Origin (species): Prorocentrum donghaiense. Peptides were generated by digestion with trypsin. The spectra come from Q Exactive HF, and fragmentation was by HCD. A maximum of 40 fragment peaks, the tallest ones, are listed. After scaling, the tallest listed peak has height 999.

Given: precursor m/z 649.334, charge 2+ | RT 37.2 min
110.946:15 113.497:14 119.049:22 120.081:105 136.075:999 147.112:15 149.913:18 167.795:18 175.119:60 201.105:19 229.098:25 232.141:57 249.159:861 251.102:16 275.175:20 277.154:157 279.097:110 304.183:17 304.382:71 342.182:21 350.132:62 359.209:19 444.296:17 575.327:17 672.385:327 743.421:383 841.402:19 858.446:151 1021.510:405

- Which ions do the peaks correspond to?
  * 175.119 = y1 +R
* 232.141 = y2 +G
* 444.296 = y4 +IV
* 575.327 = y5 +M
* 672.385 = y6 +P
* 743.421 = y7 +A
* 858.446 = y8 +D
* 1021.510 = y9 +Y
* 277.154 = b2 +YI
* 249.159 = a2
* 201.105 = int PM-CO
* 229.098 = int PM
* 251.102 = int YD-CO
* 279.097 = int YD
* 342.182 = int PMI
* 350.132 = int YDA
* 136.075 = immonium Y

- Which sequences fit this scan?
  - YIYDAPMIVGR (99%)

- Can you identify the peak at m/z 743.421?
  m/z 743.421 corresponds to y7, i.e. the last 7 residues (APMIVGR), charge 1+.

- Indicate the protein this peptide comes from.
  Proteasome alpha-type subunits domain-containing protein (PCOR1329_LOCUS15142, A0ABN9QXK8, Prorocentrum cordatum), residues 137 to 147.